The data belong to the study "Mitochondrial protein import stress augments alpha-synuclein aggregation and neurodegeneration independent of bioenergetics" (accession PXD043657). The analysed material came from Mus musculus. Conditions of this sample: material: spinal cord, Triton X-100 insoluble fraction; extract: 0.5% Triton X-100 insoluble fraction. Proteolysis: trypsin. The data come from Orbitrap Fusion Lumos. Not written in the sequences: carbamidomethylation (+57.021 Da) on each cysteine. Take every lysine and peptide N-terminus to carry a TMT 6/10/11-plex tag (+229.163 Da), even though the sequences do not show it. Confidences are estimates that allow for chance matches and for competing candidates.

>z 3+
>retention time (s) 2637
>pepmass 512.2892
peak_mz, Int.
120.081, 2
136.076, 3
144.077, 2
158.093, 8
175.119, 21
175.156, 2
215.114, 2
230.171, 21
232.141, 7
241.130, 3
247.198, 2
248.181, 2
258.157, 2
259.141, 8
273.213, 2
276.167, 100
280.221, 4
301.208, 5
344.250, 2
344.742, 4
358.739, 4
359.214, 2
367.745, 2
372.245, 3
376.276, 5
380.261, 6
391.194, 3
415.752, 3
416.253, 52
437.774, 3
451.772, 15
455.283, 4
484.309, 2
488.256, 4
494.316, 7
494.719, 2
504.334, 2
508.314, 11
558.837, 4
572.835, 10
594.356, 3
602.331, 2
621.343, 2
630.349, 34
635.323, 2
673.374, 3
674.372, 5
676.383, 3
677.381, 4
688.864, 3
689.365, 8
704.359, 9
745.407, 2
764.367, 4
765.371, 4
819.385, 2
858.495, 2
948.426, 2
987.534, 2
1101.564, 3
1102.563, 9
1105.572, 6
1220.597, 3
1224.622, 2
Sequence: KEDALEDTR (0.99)
Modified residues: only the fixed ones; Calculated monoisotopic mass: 1533.8404 Da; Explained intensity: 66%; Backbone bonds with an ion: 8 of 8; Organism: Mus musculus; Neutral mass: 1533.846 Da; Residues whose order the peaks leave open: none
Ion assignments: 158.093 = y1-NH3 | 175.119 = y1 | 230.171 = cleaved tag | 258.157 = y2-H2O | 259.141 = y2-NH3 | 276.167 = y2 | 358.739 = b2^2 | 391.194 = y3 | 416.253 = b3^2 | 451.772 = b4^2 | 508.314 = b5^2 | 572.835 = b6^2 | 621.343 = b7-H2O^2 | 630.349 = b7^2 | 704.359 = y6 | 819.385 = y7 | 948.426 = y8